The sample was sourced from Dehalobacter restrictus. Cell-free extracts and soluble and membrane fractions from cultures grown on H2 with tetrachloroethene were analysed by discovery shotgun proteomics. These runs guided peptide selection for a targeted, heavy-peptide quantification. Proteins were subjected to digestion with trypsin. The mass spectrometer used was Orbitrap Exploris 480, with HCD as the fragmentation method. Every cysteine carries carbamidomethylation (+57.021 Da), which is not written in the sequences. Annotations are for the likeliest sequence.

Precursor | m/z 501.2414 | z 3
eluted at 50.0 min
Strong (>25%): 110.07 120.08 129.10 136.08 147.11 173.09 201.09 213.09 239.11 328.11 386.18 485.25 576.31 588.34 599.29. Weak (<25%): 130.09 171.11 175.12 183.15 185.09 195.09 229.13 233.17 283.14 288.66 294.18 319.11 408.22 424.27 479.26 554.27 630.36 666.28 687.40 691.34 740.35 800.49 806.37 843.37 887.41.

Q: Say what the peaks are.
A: 147.11 (y1), 294.18 (y2), 408.22 (y3), 479.26 (y4), 576.31 (y5), 288.66 (y5++), 691.34 (y6), 806.37 (y7), 239.11 (b2), 386.18 (b3), 485.25 (b4), 599.29 (b5), 129.10 (y1-H2O), 130.09 (y1-NH3), 185.09 (int. PD-CO), 213.09 (int. PD), 283.14 (int. PAN), 328.11 (int. PDD), 110.07 (imm. H), 120.08 (imm. F)

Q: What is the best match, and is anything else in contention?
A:
- THFVNPDDPANFK - 99%